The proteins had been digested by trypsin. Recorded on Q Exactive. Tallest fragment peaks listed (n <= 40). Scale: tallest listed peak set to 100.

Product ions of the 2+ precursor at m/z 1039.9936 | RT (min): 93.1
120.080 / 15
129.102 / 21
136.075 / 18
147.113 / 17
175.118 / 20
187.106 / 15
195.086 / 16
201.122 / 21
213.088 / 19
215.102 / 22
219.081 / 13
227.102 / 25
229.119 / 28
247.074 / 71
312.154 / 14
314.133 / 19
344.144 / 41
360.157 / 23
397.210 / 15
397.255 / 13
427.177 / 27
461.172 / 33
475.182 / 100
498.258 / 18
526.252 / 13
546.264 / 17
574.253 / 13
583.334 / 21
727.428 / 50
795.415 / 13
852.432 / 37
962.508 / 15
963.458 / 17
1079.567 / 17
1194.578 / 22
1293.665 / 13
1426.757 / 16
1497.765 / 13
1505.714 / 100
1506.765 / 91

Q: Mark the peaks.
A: 475.182 -> b4 | 1505.714 -> y13 | 247.074 -> b2 | 344.144 -> int. DID | 852.432 -> y7 | 229.119 -> int. DI | 360.157 -> b3 | 1194.578 -> y10 | 215.102 -> int. DV | 583.334 -> y4 | 129.102 -> y1-H2O | 201.122 -> int. DI-CO | 213.088 -> int. PD | 147.113 -> y1 | 1079.567 -> y9 | 963.458 -> y8-NH3 | 187.106 -> int. DV-CO | 312.154 -> int. DVP | 397.255 -> y3 | 526.252 -> int. PDVDV | 574.253 -> b5 | 795.415 -> y6 | 219.081 -> a2 | 1293.665 -> y11

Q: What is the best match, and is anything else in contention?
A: MDIDVPDVDVQGPDWHLK
Estimated confidence: confident, 99%

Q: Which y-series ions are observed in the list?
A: y1, y3, y4, y6, y7, y9, y10, y11 and y13.